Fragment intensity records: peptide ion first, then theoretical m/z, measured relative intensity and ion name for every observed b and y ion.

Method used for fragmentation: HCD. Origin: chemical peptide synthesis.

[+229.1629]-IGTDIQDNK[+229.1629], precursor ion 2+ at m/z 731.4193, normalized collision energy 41
343.254;350 "b1",376.276;240 "y1",400.276;150 "b2",490.319;870 "y2",501.323;100 "b3",605.346;240 "y3"
616.350;1000 "b4",729.434;150 "b5",733.404;190 "y4",846.488;270 "y5",857.493;130 "b6",961.515;70 "y6"
972.520;280 "b7",1062.563;40 "y7",1086.563;50 "b8",1119.584;190 "y8"

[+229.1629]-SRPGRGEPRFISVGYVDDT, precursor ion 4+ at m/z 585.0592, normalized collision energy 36
120.066;430 "y1",235.092;180 "y2",323.852;10 "b7 3+",350.119;20 "y3",392.243;30 "b5 2+",408.237;10 "b9 3+"
420.754;30 "b6 2+",457.260;30 "b10 3+",473.303;10 "b2",485.275;190 "b7 2+",523.965;40 "b12 3+",556.988;70 "b13 3+"
575.995;1000 "b14 3+",611.852;10 "b9 2+",627.378;20 "b4",630.350;990 "b15 3+",663.372;200 "b16 3+",701.715;560 "b17 3+"
740.057;190 "b18 3+",863.489;140 "b14 2+",945.021;100 "b15 2+"

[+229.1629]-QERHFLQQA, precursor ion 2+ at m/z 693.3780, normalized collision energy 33
218.114;140 "y2",346.172;80 "y3",358.229;110 "b1",390.719;90 "b4 2+",450.246;80 "y7 2+",464.254;250 "b5 2+"
487.271;150 "b2",520.796;340 "b6 2+",584.825;890 "b7 2+",606.325;40 "y5",643.372;160 "b3",648.854;1000 "b8 2+"
743.383;120 "y6",780.431;60 "b4",899.485;150 "y7",927.500;80 "b5",1028.527;80 "y8",1040.584;120 "b6"
1168.642;110 "b7"

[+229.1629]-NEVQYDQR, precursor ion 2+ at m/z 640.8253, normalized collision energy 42
175.119;200 "y1",303.178;1000 "y2",344.213;140 "b1",418.204;30 "y3",473.256;420 "b2",572.324;230 "b3"
581.268;30 "y4",700.383;210 "b4",709.326;30 "y5",808.395;60 "y6",863.446;20 "b5",978.473;180 "b6"
1106.532;20 "b7"

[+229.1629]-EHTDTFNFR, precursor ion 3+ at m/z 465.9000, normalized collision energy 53
175.119;300 "y1",248.639;160 "b2 2+",299.163;20 "b3 2+",322.187;80 "y2",356.677;30 "b4 2+",359.213;1000 "b1"
436.230;70 "y3",496.272;110 "b2",583.299;30 "y4",684.346;20 "y5",712.346;10 "b4"

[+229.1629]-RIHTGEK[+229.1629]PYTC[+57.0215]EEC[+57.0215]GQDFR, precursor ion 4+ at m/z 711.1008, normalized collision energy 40
175.119;320 "y1",193.639;30 "b1 2+",318.711;40 "b3 2+",322.187;1000 "y2",386.271;60 "b1",397.745;30 "b5 2+"
427.599;60 "b7 3+",437.214;60 "y3",459.950;30 "b8 3+",462.267;120 "b6 2+",514.305;80 "b9 3+",547.987;40 "b10 3+"
601.331;60 "b11 3+",622.294;150 "y5",636.414;30 "b3",640.896;120 "b7 2+",644.345;130 "b12 3+",687.359;50 "b13 3+"
759.710;30 "b15 3+",782.325;240 "y6",821.477;30 "b10 2+",840.739;60 "b17 3+",889.761;30 "b18 3+",911.368;160 "y7"
923.526;110 "b6",966.014;50 "b12 2+",1030.535;40 "b13 2+",1040.410;100 "y8",1200.441;120 "y9",1301.489;70 "y10"
1464.552;20 "y11",1561.605;50 "y12"